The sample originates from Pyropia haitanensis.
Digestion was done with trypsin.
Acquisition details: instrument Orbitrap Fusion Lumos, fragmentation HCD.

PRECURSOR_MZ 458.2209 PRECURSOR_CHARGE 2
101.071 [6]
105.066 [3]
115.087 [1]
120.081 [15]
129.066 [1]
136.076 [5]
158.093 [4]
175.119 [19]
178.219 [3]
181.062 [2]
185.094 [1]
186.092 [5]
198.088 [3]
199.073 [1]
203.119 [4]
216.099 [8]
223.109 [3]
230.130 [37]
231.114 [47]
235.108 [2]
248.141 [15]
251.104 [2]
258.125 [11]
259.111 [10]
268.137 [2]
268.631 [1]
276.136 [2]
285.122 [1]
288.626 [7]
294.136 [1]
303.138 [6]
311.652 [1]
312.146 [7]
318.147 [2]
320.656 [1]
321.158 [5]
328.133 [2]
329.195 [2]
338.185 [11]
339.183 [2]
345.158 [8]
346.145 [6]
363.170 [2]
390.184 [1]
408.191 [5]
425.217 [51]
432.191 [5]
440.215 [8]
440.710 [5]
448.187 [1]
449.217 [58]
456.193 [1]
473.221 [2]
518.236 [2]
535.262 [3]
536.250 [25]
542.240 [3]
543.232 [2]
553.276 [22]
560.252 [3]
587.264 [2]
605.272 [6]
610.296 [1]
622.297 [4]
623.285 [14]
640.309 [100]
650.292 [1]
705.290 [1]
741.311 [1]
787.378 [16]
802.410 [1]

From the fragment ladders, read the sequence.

Precursor at m/z 458.2209 and 2+, hence neutral mass 914.427 Da.

y series (read from the C-terminus; start 19.018, water plus a proton):
y1 175.119: +156.101 = R
y2 338.185: +163.066 = Y
y3 425.217: +87.032 = S
y4 553.276: +128.059 = Q
y5 640.309: +87.033 = S
y6 787.378: +147.069 = F
Last y -> MH+ (whole peptide): 128.06 = Q

With a proton (1.007) as the starting point, the b ladder from the N-terminus reads:
b2 276.136: +275.129 = perhaps F + Q, or K + M(+15.99) (order unknown)
b3 363.170: +87.034 = S

The match is the peptide QFSQSYR. Its calculated mass is 914.425 Da.

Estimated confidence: 0.99
Interpreted peaks: a1+ 101.07, immonium F 120.08, immonium Y 136.08, y1-NH3+ 158.09, y1+ 175.12, int SQ-H2O 198.09, int SQ 216.10, int SY-CO 223.11, int FS 235.11, a2+ 248.14, int SY 251.10, b2-H2O+ 258.13, b2-NH3+ 259.11, y4-H2O++ 268.14, y4-NH3++ 268.63, b2+ 276.14, y5-H2O++ 311.65, y5-NH3++ 312.15, y5++ 320.66, y2-NH3+ 321.16, y2+ 338.19, b3-H2O+ 345.16, b3-NH3+ 346.15, b3+ 363.17, y3-NH3+ 408.19, y3+ 425.22, p-H2O++ 449.22, b4-H2O+ 473.22, y4-H2O+ 535.26, y4-NH3+ 536.25, y4+ 553.28, b5-H2O+ 560.25, y5-H2O+ 622.30, y5-NH3+ 623.29, y5+ 640.31, y6+ 787.38